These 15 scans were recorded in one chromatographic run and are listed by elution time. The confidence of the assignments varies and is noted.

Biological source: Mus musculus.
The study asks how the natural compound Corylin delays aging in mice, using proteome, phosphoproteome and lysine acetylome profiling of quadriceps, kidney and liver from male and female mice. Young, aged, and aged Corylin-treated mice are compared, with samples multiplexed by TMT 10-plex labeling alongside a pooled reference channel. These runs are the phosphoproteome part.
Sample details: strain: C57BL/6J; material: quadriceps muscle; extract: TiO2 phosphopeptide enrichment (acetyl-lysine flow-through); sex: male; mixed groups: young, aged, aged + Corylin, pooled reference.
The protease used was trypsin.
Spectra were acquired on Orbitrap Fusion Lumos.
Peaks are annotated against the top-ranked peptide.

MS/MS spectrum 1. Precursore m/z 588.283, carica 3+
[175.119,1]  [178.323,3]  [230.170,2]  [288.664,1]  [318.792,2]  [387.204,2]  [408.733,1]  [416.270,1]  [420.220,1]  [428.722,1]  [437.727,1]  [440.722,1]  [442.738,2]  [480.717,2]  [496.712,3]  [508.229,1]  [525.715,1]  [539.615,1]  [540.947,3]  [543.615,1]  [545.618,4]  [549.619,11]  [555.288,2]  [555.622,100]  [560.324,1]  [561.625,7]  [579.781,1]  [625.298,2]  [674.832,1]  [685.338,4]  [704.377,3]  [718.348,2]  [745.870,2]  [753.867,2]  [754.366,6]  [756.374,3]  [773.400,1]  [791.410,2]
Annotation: 175.12 y1, 230.17 intact tag, 288.66 y5²⁺, 387.20 y8-H3PO4²⁺, 416.27 b2, 420.22 y4, 437.73 y9-H3PO4²⁺, 555.62 precursor-H3PO4³⁺, 560.32 b4, 625.30 y14-H3PO4²⁺, 674.83 y15-H3PO4²⁺, 704.38 b6, 745.87 b15-H3PO4²⁺, 773.40 b7-H2O, 791.41 b7
Match: [TMT6plex]-SVSGSGSTAGS[Phospho]RTGSR 0.75; [TMT6plex]-SVSGSGS[Phospho]TAGSRTGSR 0.10
The fragments leave the site open.
Neutral mass: 1761.827 Da

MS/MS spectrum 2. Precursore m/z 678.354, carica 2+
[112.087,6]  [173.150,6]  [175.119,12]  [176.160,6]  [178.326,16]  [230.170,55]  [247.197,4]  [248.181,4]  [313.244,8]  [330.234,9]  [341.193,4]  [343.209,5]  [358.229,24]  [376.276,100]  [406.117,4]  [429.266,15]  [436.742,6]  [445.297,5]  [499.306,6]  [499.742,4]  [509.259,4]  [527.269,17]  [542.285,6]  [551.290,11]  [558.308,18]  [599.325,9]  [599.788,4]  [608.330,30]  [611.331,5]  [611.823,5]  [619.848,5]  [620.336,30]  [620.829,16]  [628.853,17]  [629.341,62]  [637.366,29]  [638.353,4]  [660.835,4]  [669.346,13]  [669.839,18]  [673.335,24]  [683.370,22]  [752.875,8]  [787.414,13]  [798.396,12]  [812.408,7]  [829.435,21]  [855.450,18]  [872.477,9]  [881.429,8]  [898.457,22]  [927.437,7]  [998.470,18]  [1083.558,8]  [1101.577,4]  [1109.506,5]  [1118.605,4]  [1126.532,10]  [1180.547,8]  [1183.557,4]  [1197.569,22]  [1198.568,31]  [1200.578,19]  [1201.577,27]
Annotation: 112.09 immonium R-NH3, 230.17 intact tag, 330.23 a1, 358.23 b1, 376.28 y1, 429.27 b2, 499.74 y6²⁺, 509.26 y2-H2O, 527.27 y2, 558.31 b3, 669.35 precursor-H2O²⁺, 669.84 precursor-NH3²⁺, 673.34 b4, 683.37 y3, 798.40 y4, 812.41 b5-NH3, 829.44 b5, 927.44 y5, 998.47 y6
Match: [TMT6plex]-QAEDRC[Trioxidation]K[TMT6plex] 0.90
Mods: a TMT 6/10/11-plex tag on the N-terminus, trioxidation on C6 and a TMT 6/10/11-plex tag on K7; Bond coverage: 6 of 6; Neutral mass: 1354.693 Da; Order not shown by the fragments: none

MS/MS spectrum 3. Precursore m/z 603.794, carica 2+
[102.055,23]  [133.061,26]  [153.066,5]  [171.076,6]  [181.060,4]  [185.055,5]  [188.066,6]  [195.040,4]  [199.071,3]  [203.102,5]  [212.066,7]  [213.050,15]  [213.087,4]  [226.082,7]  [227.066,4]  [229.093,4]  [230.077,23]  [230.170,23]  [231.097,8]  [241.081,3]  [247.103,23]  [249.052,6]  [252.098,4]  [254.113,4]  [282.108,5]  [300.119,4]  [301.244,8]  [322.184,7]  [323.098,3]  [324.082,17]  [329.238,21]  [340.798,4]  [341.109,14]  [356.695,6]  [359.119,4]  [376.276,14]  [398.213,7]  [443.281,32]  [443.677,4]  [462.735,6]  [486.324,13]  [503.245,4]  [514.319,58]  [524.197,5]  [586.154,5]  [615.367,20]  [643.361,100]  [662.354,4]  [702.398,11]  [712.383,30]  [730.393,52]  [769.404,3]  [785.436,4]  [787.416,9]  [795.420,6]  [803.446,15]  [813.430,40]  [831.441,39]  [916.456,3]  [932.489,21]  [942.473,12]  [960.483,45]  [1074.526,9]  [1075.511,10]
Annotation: 102.06 immonium E, 133.06 y1, 203.10 internal TE-CO, 213.09 internal TE-H2O, 229.09 y2-H2O, 230.08 y2-NH3, 230.17 intact tag, 231.10 internal TE, 247.10 y2, 301.24 a1, 329.24 b1, 359.12 y3-NH3, 443.28 b2, 486.32 a3, 514.32 b3, 615.37 a4, 643.36 b4, 702.40 a5, 712.38 b5-H2O, 730.39 b5, 803.45 a6, 813.43 b6-H2O, 831.44 b6, 932.49 a7, 942.47 b7-H2O, 960.48 b7, 1074.53 b8
Match: [TMT6plex]-VNAESTENN 0.99
Mods: a TMT 6/10/11-plex tag on the N-terminus; Bond coverage: 8 of 8; Neutral mass: 1205.573 Da; Order not shown by the fragments: none

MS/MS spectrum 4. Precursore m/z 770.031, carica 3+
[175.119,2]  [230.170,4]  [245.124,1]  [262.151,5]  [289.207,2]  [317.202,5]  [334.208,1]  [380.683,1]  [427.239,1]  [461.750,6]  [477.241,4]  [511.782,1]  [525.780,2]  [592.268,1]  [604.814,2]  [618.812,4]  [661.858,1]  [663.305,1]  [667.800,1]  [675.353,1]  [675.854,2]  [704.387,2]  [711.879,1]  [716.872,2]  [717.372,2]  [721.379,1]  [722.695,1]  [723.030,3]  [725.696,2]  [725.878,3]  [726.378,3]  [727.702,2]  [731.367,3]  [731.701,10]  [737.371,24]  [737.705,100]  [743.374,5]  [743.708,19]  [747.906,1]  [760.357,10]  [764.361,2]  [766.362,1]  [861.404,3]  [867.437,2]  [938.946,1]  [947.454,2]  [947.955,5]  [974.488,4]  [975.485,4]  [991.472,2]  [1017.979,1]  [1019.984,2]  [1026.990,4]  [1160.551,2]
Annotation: 175.12 y1, 230.17 intact tag, 245.12 y2-NH3, 262.15 y2, 289.21 a1, 317.20 b1, 334.21 b4²⁺, 427.24 b6²⁺, 461.75 b7-H3PO4²⁺, 477.24 y4, 525.78 b8-H3PO4²⁺, 618.81 b10-H3PO4²⁺, 667.80 b10²⁺, 675.35 b11-H3PO4²⁺, 675.85 b11-H3PO4²⁺+i, 725.88 b12-H3PO4²⁺, 726.38 b12-H3PO4²⁺+i, 974.49 b17-H3PO4²⁺
Match: [TMT6plex]-SPPREGS[Phospho]QGELTPANSQSR picked at isotope +1 0.65
Neutral mass: 2307.071 Da (M+1 peak)

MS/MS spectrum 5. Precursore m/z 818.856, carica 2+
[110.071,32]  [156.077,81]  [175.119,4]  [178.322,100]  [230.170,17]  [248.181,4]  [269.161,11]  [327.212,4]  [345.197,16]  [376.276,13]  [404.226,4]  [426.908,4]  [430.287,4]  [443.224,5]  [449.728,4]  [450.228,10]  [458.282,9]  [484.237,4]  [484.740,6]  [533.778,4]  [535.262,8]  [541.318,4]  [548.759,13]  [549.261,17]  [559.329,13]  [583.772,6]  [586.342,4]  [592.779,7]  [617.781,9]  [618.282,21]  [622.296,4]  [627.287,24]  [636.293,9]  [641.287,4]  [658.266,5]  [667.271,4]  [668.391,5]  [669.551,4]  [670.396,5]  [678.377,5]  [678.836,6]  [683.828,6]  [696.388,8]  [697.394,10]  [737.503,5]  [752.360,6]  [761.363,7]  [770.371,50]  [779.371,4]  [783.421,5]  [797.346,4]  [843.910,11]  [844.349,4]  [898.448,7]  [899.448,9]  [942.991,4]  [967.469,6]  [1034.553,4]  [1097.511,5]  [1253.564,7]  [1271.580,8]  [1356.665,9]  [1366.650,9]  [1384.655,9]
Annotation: 110.07 immonium H, 156.08 y1, 230.17 intact tag, 269.16 y2, 345.20 b1, 430.29 a2, 443.22 y4, 449.73 b6²⁺, 458.28 b2, 484.24 b7-H3PO4²⁺, 541.32 b3-H2O, 548.76 b8-H3PO4²⁺, 559.33 b3, 641.29 y6-H3PO4, 668.39 a4, 678.38 b4-H2O, 696.39 b4, 783.42 b5, 898.45 b6, 967.47 b7-H3PO4
Match: [TMT6plex]-DLTHSDS[Phospho]ESSLH 0.99
Mods: a TMT 6/10/11-plex tag on the N-terminus and phosphorylation on S7; Bond coverage: 9 of 11; Neutral mass: 1635.697 Da; Order not shown by the fragments: S7-E8

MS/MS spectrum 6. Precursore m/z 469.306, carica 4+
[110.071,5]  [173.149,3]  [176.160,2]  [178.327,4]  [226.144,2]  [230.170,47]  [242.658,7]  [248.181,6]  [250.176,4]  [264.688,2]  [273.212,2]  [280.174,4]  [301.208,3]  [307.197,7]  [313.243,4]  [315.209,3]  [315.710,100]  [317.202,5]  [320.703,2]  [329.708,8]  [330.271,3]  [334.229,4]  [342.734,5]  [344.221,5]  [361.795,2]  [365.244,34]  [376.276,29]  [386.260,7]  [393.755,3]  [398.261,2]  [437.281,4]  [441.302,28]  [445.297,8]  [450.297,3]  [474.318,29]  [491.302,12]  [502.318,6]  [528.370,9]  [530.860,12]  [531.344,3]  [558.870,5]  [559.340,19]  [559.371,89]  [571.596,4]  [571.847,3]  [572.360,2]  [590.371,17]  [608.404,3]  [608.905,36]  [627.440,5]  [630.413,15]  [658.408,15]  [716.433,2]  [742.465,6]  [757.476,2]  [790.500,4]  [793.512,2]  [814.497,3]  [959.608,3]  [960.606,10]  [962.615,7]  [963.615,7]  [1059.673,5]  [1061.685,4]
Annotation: 230.17 intact tag, 242.66 b3-H2O²⁺, 280.17 b4²⁺, 320.70 b5-H2O²⁺, 329.71 b5²⁺, 376.28 y1, 445.30 b2, 474.32 y4²⁺, 491.30 y2, 502.32 b3, 528.37 internal GIK[TMT6plex], 530.86 y5²⁺, 531.34 a4, 559.34 b4, 559.37 y6²⁺, 572.36 y3-H2O, 590.37 y3, 608.91 y7²⁺, 627.44 internal VGIK[TMT6plex], 630.41 a5, 658.41 b5, 757.48 b6, 814.50 b7
Match: SK[TMT6plex]GGVVGIK[TMT6plex]VDK[TMT6plex] 0.99
Mods: a TMT 6/10/11-plex tag on K2, a TMT 6/10/11-plex tag on K9 and a TMT 6/10/11-plex tag on K12; Bond coverage: 10 of 11; Neutral mass: 1873.195 Da; Order not shown by the fragments: S1-K2

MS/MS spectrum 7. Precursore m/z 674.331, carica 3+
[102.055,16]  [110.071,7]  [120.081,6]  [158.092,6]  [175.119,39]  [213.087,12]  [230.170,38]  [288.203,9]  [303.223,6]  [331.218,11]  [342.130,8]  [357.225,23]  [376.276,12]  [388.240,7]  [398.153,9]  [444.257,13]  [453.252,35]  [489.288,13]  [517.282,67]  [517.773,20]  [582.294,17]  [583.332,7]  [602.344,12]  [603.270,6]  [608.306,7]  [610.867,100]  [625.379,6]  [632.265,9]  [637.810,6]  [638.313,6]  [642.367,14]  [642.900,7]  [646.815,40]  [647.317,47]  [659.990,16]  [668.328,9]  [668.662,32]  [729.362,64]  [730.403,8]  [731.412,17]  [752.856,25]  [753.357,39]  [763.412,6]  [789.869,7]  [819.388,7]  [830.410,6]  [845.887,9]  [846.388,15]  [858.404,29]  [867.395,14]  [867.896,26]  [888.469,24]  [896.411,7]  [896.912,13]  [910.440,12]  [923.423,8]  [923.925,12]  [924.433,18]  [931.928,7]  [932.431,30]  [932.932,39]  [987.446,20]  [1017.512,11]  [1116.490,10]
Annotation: 102.06 immonium E, 120.08 immonium F, 158.09 y1-NH3, 175.12 y1, 213.09 internal PD, 230.17 intact tag, 288.20 y2, 303.22 a1, 331.22 b1, 342.13 internal EPD, 357.23 y3, 388.24 b2, 444.26 y4, 453.25 y8²⁺, 489.29 a3, 517.28 b3, 517.77 y9²⁺, 582.29 y10²⁺, 583.33 y5-NH3, 637.81 y11-H2O²⁺, 638.31 y11-H2O²⁺+i, 646.82 y11²⁺, 647.32 y11²⁺+i, 668.33 precursor-H2O³⁺, 668.66 precursor-NH3³⁺, 729.36 b5, 730.40 y6-NH3, 752.86 y13²⁺, 753.36 y13²⁺+i, 830.41 a6, 845.89 y15²⁺, 846.39 y15²⁺+i, 858.40 b6, 867.40 b14²⁺, 867.90 b14²⁺+i, 888.47 y8-NH3, 987.45 b7, 1017.51 y9-NH3, 1116.49 b8
Match: [TMT6plex]-TGEPDEEEGTFRSS[Dehydrated]IR 0.75; [TMT6plex]-TGEPDEEEGTFRS[Dehydrated]SIR 0.15
The fragments leave the site open.
Neutral mass: 2019.971 Da

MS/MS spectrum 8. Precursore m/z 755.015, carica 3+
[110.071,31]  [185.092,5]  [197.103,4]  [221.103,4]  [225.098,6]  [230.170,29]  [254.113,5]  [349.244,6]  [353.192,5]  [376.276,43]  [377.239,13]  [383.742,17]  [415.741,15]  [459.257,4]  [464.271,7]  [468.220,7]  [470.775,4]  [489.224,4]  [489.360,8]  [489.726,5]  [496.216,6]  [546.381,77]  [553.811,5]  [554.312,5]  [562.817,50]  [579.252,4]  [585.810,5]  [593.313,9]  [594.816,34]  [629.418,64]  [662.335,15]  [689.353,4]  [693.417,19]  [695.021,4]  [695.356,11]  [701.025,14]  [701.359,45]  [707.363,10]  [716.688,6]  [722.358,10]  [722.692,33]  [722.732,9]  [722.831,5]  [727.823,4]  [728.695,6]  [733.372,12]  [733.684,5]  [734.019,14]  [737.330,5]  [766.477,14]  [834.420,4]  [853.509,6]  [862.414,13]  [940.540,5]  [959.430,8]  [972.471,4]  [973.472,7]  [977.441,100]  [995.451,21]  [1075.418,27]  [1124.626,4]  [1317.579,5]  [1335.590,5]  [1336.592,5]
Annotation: 110.07 immonium H, 185.09 internal PS, 197.10 internal SH-CO, 225.10 internal SH, 230.17 intact tag, 349.24 a1, 376.28 y1, 377.24 b1, 383.74 y5-CH4SO²⁺, 415.74 y5²⁺, 459.26 y6²⁺, 464.27 b2, 489.36 y2, 496.22 internal PSSSH, 546.38 y3, 562.82 y9-CH4SO²⁺, 585.81 y9-H2O²⁺, 593.31 b3, 594.82 y9²⁺, 629.42 y4-CH4SO, 662.34 b4-H3PO4, 693.42 y4, 722.36 precursor-H3PO4³⁺, 733.37 b5-H3PO4, 733.68 precursor-CH4SO³⁺, 734.02 precursor-CH4SO³⁺+i, 766.48 y5-CH4SO, 853.51 y6-CH4SO, 862.41 b6-H3PO4, 940.54 y7-CH4SO, 977.44 b7-H3PO4, 1075.42 b7, 1124.63 y9-CH4SO, 1335.59 b11-H3PO4, 1336.59 b11-H3PO4+i
Match: [TMT6plex]-FSQ[Deamidated]S[Phospho]AEDPSSSHM[Oxidation]GIK[TMT6plex] 0.90
Mods: a TMT 6/10/11-plex tag on the N-terminus, deamidation on Q3, phosphorylation on S4, oxidation on M13 and a TMT 6/10/11-plex tag on K16; Bond coverage: 10 of 15; Neutral mass: 2262.023 Da; Order not shown by the fragments: S4-D7, P8-S10

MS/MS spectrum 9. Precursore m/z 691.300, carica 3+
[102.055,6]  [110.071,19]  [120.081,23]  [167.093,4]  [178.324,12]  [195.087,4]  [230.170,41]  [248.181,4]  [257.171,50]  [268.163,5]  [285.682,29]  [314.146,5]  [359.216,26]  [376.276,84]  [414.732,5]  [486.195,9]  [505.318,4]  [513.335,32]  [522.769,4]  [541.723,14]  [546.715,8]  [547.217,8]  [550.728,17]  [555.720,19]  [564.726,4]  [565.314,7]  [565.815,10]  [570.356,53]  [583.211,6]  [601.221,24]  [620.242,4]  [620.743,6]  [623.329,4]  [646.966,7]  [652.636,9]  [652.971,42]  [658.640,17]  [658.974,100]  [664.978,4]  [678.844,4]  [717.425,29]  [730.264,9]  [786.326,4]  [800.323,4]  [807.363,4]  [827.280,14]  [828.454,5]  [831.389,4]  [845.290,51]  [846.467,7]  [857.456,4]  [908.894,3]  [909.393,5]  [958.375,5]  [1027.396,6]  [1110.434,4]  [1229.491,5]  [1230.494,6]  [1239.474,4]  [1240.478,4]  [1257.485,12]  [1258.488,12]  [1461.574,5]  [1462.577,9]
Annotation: no assignments
Match: none found
Neutral mass: 2070.878 Da

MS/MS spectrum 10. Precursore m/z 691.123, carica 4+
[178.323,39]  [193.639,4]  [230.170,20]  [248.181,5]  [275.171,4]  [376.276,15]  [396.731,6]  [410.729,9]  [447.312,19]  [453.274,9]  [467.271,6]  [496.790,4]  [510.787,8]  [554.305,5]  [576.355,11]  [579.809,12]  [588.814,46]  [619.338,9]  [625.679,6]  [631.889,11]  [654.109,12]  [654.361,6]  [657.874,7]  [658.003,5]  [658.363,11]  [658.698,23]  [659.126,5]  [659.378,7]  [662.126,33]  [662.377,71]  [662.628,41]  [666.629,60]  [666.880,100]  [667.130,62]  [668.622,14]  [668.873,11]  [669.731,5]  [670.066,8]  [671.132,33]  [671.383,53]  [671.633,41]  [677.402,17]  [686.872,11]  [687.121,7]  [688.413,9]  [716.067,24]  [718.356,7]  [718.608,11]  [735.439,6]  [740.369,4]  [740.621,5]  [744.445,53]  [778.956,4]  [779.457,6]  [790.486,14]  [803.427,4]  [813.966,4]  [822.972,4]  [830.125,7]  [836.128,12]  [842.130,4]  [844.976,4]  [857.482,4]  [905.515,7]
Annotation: 193.64 b1²⁺, 230.17 intact tag, 275.17 b2²⁺, 376.28 y1, 410.73 b5²⁺, 447.31 y2, 467.27 b6²⁺, 510.79 b7²⁺, 554.31 b8²⁺, 576.36 y3, 588.81 b9-H2O²⁺, 666.63 precursor-H3PO4⁴⁺, 666.88 precursor-H3PO4⁴⁺+i, 667.13 precursor-H3PO4⁴⁺+2i, 686.87 precursor-NH3⁴⁺, 687.12 precursor-NH3⁴⁺+i, 735.44 y9-H3PO4²⁺, 778.96 y10-H3PO4²⁺, 779.46 y10-H3PO4²⁺+i, 803.43 b5-NH3
Match: [TMT6plex]-RYPSSISSSPQK[TMT6plex]DLT[Phospho]Q[Deamidated]AK[TMT6plex] 0.20; [TMT6plex]-RYPSSISSS[Phospho]PQK[TMT6plex]DLTQAK[TMT6plex] picked at isotope +1 0.15
Neutral mass: 2760.463 Da

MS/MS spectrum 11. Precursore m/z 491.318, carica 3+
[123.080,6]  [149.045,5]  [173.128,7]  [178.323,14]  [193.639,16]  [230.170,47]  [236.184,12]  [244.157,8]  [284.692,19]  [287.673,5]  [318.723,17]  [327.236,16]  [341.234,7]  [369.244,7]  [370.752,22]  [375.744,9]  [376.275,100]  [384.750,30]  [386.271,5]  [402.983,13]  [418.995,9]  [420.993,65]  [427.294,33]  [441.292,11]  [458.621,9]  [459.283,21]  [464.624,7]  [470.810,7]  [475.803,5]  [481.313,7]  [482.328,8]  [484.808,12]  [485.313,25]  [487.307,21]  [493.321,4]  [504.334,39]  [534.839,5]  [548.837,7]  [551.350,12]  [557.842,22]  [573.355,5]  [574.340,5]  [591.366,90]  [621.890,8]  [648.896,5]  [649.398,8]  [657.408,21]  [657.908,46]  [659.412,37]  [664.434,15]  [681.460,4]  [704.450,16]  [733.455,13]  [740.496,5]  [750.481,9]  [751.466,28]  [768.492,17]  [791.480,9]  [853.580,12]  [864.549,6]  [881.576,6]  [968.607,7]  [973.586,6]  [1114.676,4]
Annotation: 193.64 b1²⁺, 230.17 intact tag, 244.16 y2-NH3²⁺, 284.69 b3²⁺, 287.67 y3-NH3²⁺, 341.23 b4²⁺, 375.74 b5-H2O²⁺, 376.28 y1, 384.75 b5²⁺, 386.27 b1, 441.29 b6²⁺, 475.80 b7-H2O²⁺, 482.33 b2-NH3, 484.81 b7²⁺, 485.31 precursor-H2O³⁺, 487.31 y2-NH3, 504.33 y2, 534.84 y8-H2O²⁺, 548.84 b8²⁺, 551.35 b3-NH3, 573.36 y3-H2O, 574.34 y3-NH3, 591.37 y3, 664.43 b4-NH3, 681.46 b4, 704.45 y4, 740.50 a5, 750.48 b5-H2O, 751.47 b5-NH3, 768.49 b5, 791.48 y5, 853.58 a6, 864.55 b6-NH3, 881.58 b6, 968.61 b7, 973.59 y7
Match: [TMT6plex]-RLS[Dehydrated]LSLSQK[TMT6plex] 0.90
Mods: a TMT 6/10/11-plex tag on the N-terminus, dehydration on S3 and a TMT 6/10/11-plex tag on K9; Bond coverage: 8 of 8; Neutral mass: 1470.932 Da; Order not shown by the fragments: none

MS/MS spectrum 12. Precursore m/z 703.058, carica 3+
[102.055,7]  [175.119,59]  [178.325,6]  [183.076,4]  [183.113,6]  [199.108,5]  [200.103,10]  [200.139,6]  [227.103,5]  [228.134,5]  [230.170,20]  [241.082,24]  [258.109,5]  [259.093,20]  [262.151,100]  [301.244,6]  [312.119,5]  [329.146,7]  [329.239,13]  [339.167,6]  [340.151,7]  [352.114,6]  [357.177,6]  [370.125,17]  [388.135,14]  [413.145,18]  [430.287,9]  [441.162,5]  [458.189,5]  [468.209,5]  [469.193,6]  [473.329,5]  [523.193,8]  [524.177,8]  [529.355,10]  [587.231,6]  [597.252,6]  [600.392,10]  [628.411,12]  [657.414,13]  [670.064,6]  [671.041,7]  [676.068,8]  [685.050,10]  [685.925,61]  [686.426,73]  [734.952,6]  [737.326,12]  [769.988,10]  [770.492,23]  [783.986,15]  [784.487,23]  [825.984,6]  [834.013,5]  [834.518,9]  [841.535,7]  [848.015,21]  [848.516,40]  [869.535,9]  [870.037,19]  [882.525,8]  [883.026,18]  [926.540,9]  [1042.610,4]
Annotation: 175.12 y1, 228.13 internal VAG, 230.17 intact tag, 262.15 y2, 301.24 a1, 329.24 b1, 430.29 b2, 529.36 b3, 600.39 b4, 628.41 b9²⁺, 657.41 b5, 685.93 b10²⁺, 686.43 b10²⁺+i, 770.49 b6, 783.99 b12²⁺, 784.49 b12²⁺+i, 841.54 b7, 848.02 b13²⁺, 848.52 b13²⁺+i
Match: [TMT6plex]-VTVAGLAGK[TMT6plex]DPVQC[Methylthio]SR picked at isotope +2 0.95
Mods: a TMT 6/10/11-plex tag on the N-terminus, a TMT 6/10/11-plex tag on K9 and methylthio (MMTS) blocking on C14; Bond coverage: 13 of 15; Neutral mass: 2106.152 Da (M+2 peak); Order not shown by the fragments: G8-K9, P11-V12

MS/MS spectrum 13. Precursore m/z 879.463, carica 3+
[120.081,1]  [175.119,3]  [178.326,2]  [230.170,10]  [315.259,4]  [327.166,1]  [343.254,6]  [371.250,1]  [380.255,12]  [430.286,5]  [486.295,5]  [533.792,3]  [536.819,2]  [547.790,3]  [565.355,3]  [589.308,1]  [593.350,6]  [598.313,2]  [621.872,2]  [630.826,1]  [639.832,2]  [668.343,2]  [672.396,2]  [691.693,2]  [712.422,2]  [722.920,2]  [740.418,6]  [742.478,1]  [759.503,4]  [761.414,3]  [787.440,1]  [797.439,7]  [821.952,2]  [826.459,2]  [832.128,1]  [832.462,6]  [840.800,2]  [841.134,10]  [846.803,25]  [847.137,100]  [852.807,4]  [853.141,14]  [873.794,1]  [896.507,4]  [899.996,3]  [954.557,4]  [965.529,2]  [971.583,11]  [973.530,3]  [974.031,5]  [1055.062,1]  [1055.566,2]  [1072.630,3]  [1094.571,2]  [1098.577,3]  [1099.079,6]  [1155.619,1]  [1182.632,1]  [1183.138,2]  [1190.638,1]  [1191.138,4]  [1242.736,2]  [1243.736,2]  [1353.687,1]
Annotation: 120.08 immonium F, 175.12 y1, 230.17 intact tag, 315.26 a1, 343.25 b1, 380.26 y4²⁺, 430.29 b2, 486.30 y6²⁺, 536.82 y7²⁺, 565.36 a3, 593.35 b3, 621.87 y9²⁺, 672.40 y10²⁺, 712.42 a4, 722.92 y11²⁺, 740.42 b4, 742.48 y4-NH3, 759.50 y4, 787.44 y12²⁺, 797.44 b5, 821.95 y13-H3PO4²⁺, 846.80 precursor-H3PO4³⁺, 873.79 precursor-NH3³⁺, 896.51 b6, 900.00 y15-H3PO4²⁺, 954.56 y6-NH3, 965.53 b7-H3PO4, 971.58 y6, 973.53 y16-H3PO4²⁺, 974.03 y16-H3PO4²⁺+i, 1055.06 y17-H3PO4²⁺, 1055.57 y17-H3PO4²⁺+i, 1072.63 y7, 1094.57 b8-H3PO4, 1098.58 y18-H3PO4²⁺, 1099.08 y18-H3PO4²⁺+i, 1242.74 y9, 1243.74 y9+i, 1353.69 b11-H3PO4
Match: [TMT6plex]-LSYFGVS[Phospho]ETTGLTPDQVK[TMT6plex]R 0.99
Mods: a TMT 6/10/11-plex tag on the N-terminus, phosphorylation on S7 and a TMT 6/10/11-plex tag on K18; Bond coverage: 14 of 18; Neutral mass: 2635.367 Da; Order not shown by the fragments: G11-L12, P14-D15, Q16-K18

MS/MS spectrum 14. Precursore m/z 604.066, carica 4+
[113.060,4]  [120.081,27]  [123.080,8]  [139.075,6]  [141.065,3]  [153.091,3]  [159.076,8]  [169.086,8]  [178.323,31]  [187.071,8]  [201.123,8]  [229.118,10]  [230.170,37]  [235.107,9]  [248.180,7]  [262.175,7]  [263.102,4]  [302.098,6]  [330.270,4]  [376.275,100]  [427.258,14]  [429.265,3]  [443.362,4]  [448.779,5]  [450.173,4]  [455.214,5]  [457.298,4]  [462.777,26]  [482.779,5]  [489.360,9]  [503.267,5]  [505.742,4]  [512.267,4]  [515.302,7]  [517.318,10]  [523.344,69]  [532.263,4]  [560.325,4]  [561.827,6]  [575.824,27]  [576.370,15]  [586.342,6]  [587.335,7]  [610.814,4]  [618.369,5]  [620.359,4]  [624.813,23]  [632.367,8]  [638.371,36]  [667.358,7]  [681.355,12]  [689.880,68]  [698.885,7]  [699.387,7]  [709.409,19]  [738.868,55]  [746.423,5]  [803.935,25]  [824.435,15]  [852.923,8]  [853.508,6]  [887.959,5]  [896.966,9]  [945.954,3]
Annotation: 120.08 immonium F, 159.08 internal DA-CO, 187.07 internal DA, 201.12 internal LD-CO, 229.12 internal LD, 230.17 intact tag, 235.11 internal N[Deamidated]F-CO, 262.18 y2²⁺, 263.10 internal N[Deamidated]F, 302.10 internal DAN[Deamidated], 376.28 y1, 427.26 b6-H3PO4²⁺, 455.21 internal PELD, 462.78 b7-H3PO4²⁺, 515.30 b3, 523.34 y2, 575.82 b9-H3PO4²⁺, 620.36 y3-H2O, 624.81 b9²⁺, 632.37 b10-H3PO4²⁺, 638.37 y3, 681.36 b10²⁺, 689.88 b11-H3PO4²⁺, 709.41 y4, 738.87 b11²⁺, 746.42 b12-H3PO4²⁺, 803.94 b13-H3PO4²⁺, 824.44 y5, 852.92 b13²⁺, 853.51 b6-H3PO4, 896.97 b15-H3PO4²⁺, 945.95 b15²⁺
Match: [TMT6plex]-AVDRLS[Phospho]APELDIDAN[Deamidated]FK[TMT6plex] 0.90
Mods: a TMT 6/10/11-plex tag on the N-terminus, phosphorylation on S6, deamidation on N15 and a TMT 6/10/11-plex tag on K17; Bond coverage: 9 of 16; Neutral mass: 2412.235 Da; Order not shown by the fragments: A1-D3, R4-E9

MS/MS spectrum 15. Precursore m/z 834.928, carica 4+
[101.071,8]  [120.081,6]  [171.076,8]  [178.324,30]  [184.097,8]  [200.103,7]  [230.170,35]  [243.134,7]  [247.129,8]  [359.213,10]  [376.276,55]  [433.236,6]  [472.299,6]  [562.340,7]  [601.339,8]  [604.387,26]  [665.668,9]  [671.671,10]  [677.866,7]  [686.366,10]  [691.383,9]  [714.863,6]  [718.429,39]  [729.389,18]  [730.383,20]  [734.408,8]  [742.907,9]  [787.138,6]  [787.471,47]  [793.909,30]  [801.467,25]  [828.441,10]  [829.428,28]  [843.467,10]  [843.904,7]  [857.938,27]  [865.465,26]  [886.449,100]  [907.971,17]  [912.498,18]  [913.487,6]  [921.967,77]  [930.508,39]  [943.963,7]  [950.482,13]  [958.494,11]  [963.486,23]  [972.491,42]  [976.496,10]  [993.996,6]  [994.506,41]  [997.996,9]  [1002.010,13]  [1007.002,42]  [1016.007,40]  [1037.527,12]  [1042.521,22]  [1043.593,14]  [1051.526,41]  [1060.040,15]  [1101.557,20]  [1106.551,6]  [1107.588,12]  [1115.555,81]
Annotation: 101.07 immonium Q, 200.10 internal AQ, 230.17 intact tag, 243.13 internal LE, 359.21 b1, 376.28 y1, 433.24 y4²⁺, 472.30 b2, 601.34 b3, 604.39 y2, 718.43 y3, 729.39 b10²⁺, 730.38 b4, 793.91 b11²⁺, 801.47 y4-CH4SO, 829.43 b12²⁺, 843.47 b5, 857.94 b13²⁺, 865.47 y4, 886.45 b14²⁺, 921.97 b15²⁺, 930.51 y5-CH4SO, 963.49 b16-H2O²⁺, 972.49 b16²⁺, 976.50 y5-H2O, 994.51 y5, 1007.00 b17-H2O²⁺, 1016.01 b17²⁺, 1042.52 b18-H2O²⁺, 1043.59 y6-CH4SO, 1051.53 b18²⁺, 1106.55 b19-H2O²⁺, 1107.59 y6, 1115.56 b19²⁺
Match: [TMT6plex]-ELEEISERLEEAGGATSAQIEM[Oxidation]NK[Succinyl]K[TMT6plex] 0.90
Mods: a TMT 6/10/11-plex tag on the N-terminus, oxidation on M22, succinylation on K24 and a TMT 6/10/11-plex tag on K25; Bond coverage: 20 of 24; Neutral mass: 3335.683 Da; Order not shown by the fragments: S6-E10